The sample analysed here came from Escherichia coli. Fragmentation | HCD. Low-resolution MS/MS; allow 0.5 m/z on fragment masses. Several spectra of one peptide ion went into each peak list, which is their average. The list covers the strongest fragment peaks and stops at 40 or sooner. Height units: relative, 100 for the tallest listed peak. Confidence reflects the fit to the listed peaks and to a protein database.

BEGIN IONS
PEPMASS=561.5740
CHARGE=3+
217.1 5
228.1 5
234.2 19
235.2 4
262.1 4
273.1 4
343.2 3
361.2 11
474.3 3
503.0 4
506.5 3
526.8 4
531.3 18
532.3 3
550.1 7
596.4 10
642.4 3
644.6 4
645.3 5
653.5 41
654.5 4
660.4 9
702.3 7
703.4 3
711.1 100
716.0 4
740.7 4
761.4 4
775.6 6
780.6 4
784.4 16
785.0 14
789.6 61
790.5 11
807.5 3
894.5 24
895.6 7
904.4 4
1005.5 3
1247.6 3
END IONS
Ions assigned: 361.2 y3 +ADR | 474.3 y4 +L | 531.3 y5 +G | 660.4 y6 +E | 904.4 y8 +ED | 711.1 y12²⁺ | 785.0 y13²⁺ +F | 262.1 b2 +NF | 273.1 y2-NH3 | 343.2 y3-H2O | 642.4 y6-H2O | 702.3 y12-H2O²⁺ | 761.4 b6-H2O | 234.2 a2 | 596.4 y10²⁺ or b10-H2O²⁺ | 532.3 y5 isotope
Suggested sequence: NFDN(+0.98)MREDEGLADR
P(correct): 75%
Could also be: N(+0.98)FDNMREDEGLADR 20%
Source protein: Alkyl hydroperoxide reductase C (ahpC, P0AE08)